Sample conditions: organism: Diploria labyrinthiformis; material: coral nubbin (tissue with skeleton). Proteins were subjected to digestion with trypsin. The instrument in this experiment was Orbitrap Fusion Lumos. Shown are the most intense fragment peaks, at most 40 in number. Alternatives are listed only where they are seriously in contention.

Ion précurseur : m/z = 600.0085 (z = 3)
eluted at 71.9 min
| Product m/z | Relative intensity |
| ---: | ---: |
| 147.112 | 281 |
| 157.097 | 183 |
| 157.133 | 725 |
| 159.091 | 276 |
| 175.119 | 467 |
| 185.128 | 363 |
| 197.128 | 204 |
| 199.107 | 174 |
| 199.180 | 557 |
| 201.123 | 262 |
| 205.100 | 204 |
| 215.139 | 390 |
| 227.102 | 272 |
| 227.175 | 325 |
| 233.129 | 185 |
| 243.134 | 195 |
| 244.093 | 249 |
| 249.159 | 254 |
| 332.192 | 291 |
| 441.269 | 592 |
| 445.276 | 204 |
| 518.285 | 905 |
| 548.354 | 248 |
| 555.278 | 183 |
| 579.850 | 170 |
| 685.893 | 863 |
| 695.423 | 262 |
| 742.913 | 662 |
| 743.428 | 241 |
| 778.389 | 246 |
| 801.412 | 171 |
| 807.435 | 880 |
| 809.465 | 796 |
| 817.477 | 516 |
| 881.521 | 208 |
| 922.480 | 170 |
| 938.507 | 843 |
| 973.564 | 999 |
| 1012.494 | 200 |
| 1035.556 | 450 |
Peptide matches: {"AVEKPDRPYLAILGGAK": "70%"}
Annotation:
- y13++, 685.893
- y4, 332.192
- y1, 147.112
- y2-NH3, 201.123
- y5, 445.276
- y11++, 579.850